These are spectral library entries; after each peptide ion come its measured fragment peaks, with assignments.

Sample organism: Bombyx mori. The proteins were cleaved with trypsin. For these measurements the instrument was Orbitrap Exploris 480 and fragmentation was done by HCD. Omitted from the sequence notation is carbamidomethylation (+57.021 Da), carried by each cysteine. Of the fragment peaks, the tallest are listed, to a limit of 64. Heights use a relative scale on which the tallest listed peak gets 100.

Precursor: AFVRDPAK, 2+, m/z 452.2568
97.03:29.96
109.03:11.96
110.07:9.41
120.08:16.67 = immonium F
127.04:37.99
127.09:17.97
129.10:34.25 = y1-H2O
130.09:30.30 = y1-NH3
136.08:8.69
141.10:6.68
143.12:12.25
145.05:27.20
145.10:8.02
147.11:49.66 = y1
155.08:14.88
169.10:9.19
171.11:30.42
175.12:37.62
185.17:10.76
187.07:7.19
191.12:18.93 = a2
199.11:7.96
201.12:8.74 = y2-NH3
218.15:16.54 = y2
219.11:11.21 = b2
238.12:9.59
256.13:11.35
315.20:46.17 = y3
347.17:32.57
361.22:8.00
372.70:12.96
376.70:7.08
381.71:10.30
398.24:11.55
421.23:6.98
430.24:67.38 = y4
449.74:17.09
458.75:100.00
490.26:11.27
491.26:37.52
495.25:11.87
506.28:6.83
515.29:22.09
517.33:19.15
527.25:7.50
589.31:84.13 = b5
604.34:9.63
615.32:13.55
653.33:7.32
654.33:16.06
661.36:48.24
675.33:7.18
685.40:15.15 = y6
686.37:9.67 = b6
689.36:10.10
690.35:9.91
729.40:24.23 = a7
757.40:20.41 = b7
762.41:39.72
789.38:11.55
790.38:14.93
809.40:7.38
859.46:24.55
916.49:36.16
Estimated confidence: almost certain

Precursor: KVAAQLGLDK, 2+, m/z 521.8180
110.07:25.73
114.09:5.70
120.08:9.82
129.10:100.00 = y1-H2O
130.09:23.96 = y1-NH3
136.08:18.60
141.10:4.39
147.11:38.23 = y1
155.12:4.37
157.13:6.74
171.11:6.29
173.13:4.17
175.12:18.70
183.11:3.37
183.15:9.70
185.13:3.56
187.14:11.15
196.14:11.38
200.14:3.97
201.12:4.35
204.13:4.50
211.14:3.55 = b2-NH3
224.14:9.47
226.12:4.00
228.14:4.07
260.20:11.58
262.12:3.31
262.15:7.98
271.14:4.48 = internal AAQ
272.17:3.56
291.12:4.46
292.11:3.51
294.18:3.80
295.19:4.97
309.13:5.78
375.23:3.50 = y3
416.23:4.90
432.25:11.81 = y4
437.23:6.79
441.25:3.61
477.22:3.41
504.29:3.99
513.31:3.55 = parent-NH3++
545.34:7.14 = y5
573.34:4.26
632.30:4.65
633.31:7.58
673.39:3.43 = y6
694.32:9.36
703.34:6.21
704.34:10.81
714.30:3.30
736.40:9.25
744.43:8.31 = y7
758.37:5.25
768.30:4.17
785.34:6.44
798.45:4.15 = y8-NH3
815.46:36.21 = y8
817.43:6.13
818.43:10.42
857.38:8.45
914.54:15.70 = y9
917.46:5.20
Estimated confidence: almost certain

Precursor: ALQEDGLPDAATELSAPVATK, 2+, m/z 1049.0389
152.31:4.63
157.13:6.41 = a2
175.12:3.37
185.13:6.99 = b2
242.15:7.42 = internal LQ
248.16:3.93 = y2
258.11:11.30 = internal QE
303.18:4.24
313.19:8.57 = b3
319.20:6.32 = y3
356.11:2.83
357.18:4.83
367.20:3.96
371.19:3.36 = internal LQE
373.14:7.58 = internal QED
381.25:5.07
397.17:2.69
413.13:6.05
430.16:3.05 = internal QEDG
442.23:3.19 = b4
468.21:6.41
484.16:3.50
486.22:5.59 = internal LQED
498.22:3.06
510.30:3.23
515.32:34.94 = y5
526.21:5.55
543.24:3.13
557.26:4.02 = b5
568.24:3.01
569.25:4.89
581.29:2.91
585.25:3.61 = internal PDAATE
586.37:10.37
596.27:4.79 = b6-H2O
597.25:6.72 = b6-NH3
599.30:3.71
614.28:10.71 = b6
625.32:3.83
673.39:12.60 = y7
681.34:3.65
682.34:7.86
685.86:2.75 = y14++
698.34:4.74
699.37:9.06 = a7
707.30:3.21
709.36:3.31 = b7-H2O
710.35:2.86
727.36:8.51 = b7
786.48:7.27 = y8
838.40:7.43
856.41:6.40
915.52:5.41 = y9
1016.57:9.66 = y10
1030.52:3.39
1031.50:3.84
1087.60:8.23 = y11
1158.64:8.87 = y12
1273.66:3.35 = y13
1352.71:5.99 = y14-H2O
1370.72:100.00 = y14
1540.82:7.49 = y16
1655.85:6.10 = y17
1784.91:3.51 = y18
Estimated confidence: almost certain

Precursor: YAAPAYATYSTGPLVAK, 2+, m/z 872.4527
158.09:1.29
169.10:17.07
175.12:23.59
186.12:1.88
207.11:10.96 = a2
218.15:6.39 = y2
235.11:20.23 = b2
240.13:4.37 = internal AAP
257.16:2.01
274.19:2.46
306.15:4.44 = b3
315.13:1.34
317.22:2.11 = y3
332.16:10.67 = internal PAY
358.13:1.88
375.20:3.23 = a4
387.27:7.37
403.20:6.89 = b4
446.24:1.47 = a5
469.16:1.86
474.24:2.48 = b5
486.24:2.27
487.18:3.68
504.24:1.66 = internal PAYAT
527.36:2.88 = y5
555.23:1.28
564.24:1.85
572.27:3.56
582.25:2.02
584.38:4.85 = y6
600.27:4.17
637.30:1.29 = b6
649.30:1.43
667.31:1.27 = internal PAYATY
671.33:1.21
681.32:1.40
684.37:1.81
685.43:3.73 = y7
699.33:2.66
701.40:100.00
719.89:2.57 = y14++
720.38:2.63
760.36:1.49
770.42:1.46
772.46:7.66 = y8
798.41:2.99
799.40:2.48
813.41:1.19
816.42:2.09
829.45:2.86
831.42:2.40
838.40:1.99
845.46:1.56
854.44:1.56
855.43:13.41
856.42:25.80
874.16:1.18
935.52:7.13 = y9
1036.57:11.08 = y10
1038.56:1.20
1107.61:10.69 = y11
1270.67:7.37 = y12
1341.70:3.91 = y13
1438.77:5.13 = y14
Estimated confidence: almost certain